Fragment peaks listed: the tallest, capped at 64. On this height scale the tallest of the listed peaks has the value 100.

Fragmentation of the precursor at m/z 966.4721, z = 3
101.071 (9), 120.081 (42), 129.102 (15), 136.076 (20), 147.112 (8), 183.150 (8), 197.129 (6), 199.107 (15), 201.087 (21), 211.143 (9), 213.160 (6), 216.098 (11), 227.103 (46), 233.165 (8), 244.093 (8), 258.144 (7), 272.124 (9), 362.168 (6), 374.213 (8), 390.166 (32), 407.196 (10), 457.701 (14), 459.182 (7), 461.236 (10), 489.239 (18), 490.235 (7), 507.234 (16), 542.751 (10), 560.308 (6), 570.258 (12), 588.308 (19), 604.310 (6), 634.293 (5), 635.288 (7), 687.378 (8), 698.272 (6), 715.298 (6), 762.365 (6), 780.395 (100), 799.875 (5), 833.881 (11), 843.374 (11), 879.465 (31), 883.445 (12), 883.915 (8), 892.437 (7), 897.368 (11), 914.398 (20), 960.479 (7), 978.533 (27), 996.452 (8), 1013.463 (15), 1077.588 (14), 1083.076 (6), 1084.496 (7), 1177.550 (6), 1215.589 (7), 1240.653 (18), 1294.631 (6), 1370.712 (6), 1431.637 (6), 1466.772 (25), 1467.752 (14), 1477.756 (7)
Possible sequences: {"NTNEQGAQAVAEAFPEYVVVPLYMEK": "very strong, 99%"}
PTMs: none; Elemental formula: C130H197N31O42S; Mass error: -0.3 ppm; Matched intensity: 69%; Cleavages seen: 15 of 25; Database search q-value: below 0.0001; Protein: Dimethylargininase (DPMN_154055, A0A9D4J9Z7); Position in protein: 145-170; Measured neutral mass: 2896.394 Da; Order not fixed by the main ion series: N1-T2, N3-E4, Q5-A7, Q8-A9, E12-F14, P15-E16, P21-L22, M24-E25
Ions assigned: 780.395 -> y(6), 227.103 -> int(PE), 120.081 -> imm(F), 390.166 -> y(3)-NH3, 879.465 -> y(7), 978.533 -> y(8), 1466.772 -> y(12), 201.087 -> int(AE), 914.398 -> b(9), 136.076 -> imm(Y), 1240.653 -> y(10), 129.102 -> y(1)-H2O, 1013.463 -> b(10), 199.107 -> int(PE-CO), 1077.588 -> y(9), 570.258 -> y(4), 897.368 -> b(9)-NH3, 216.098 -> b(2), 407.196 -> y(3), 272.124 -> int(AEA), 211.143 -> int(PL), 101.071 -> imm(Q), 244.093 -> int(NE), 183.150 -> int(PL-CO), 147.112 -> y(1), 258.144 -> y(2)-H2O, 960.479 -> precursor-H2O^3+, 459.182 -> b(4), 1084.496 -> b(11), 1431.637 -> b(14), 715.298 -> b(7), 698.272 -> b(7)-NH3, 197.129 -> int(VP), 634.293 -> int(PLYME)

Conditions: Sample origin: Dreissena rostriformis bugensis. Experimental condition: material: digestive gland. Digestion of the proteins employed trypsin. Recorded on Q Exactive HF-X.